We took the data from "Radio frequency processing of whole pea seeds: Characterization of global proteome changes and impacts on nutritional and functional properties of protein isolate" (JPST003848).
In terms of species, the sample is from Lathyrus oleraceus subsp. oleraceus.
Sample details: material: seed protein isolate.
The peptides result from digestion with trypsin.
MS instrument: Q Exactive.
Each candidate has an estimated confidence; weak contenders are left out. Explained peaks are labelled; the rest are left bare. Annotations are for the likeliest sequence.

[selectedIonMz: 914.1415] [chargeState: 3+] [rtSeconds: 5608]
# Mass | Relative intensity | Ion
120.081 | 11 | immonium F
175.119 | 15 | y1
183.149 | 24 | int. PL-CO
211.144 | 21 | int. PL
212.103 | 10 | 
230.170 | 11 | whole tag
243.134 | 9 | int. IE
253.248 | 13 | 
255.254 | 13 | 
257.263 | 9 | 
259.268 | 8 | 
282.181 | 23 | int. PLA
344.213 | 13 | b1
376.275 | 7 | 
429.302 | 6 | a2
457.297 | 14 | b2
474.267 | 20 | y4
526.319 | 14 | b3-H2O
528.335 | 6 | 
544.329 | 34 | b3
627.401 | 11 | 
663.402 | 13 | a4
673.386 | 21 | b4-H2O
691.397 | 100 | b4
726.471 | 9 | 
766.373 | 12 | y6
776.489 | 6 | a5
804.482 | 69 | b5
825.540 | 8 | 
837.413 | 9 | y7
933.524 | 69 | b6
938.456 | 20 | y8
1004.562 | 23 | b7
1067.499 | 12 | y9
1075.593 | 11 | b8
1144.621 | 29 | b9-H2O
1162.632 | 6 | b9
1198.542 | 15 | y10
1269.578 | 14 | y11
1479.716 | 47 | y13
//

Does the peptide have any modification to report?
Yes, the peptide has a TMT 6/10/11-plex tag on the N-terminus.

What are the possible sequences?
[TMT6plex]-NLSFIEAASVPLAMETAYEGLER
Chance of being right: 0.99
Alternatives: none found

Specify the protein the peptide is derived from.
Enoyl reductase (ER) domain-containing protein (KIW84_012628, A0A9D5BI80, Pisum sativum), residues 141 to 163.

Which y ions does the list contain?
y1, y4, y6, y7, y8, y9, y10, y11 and y13.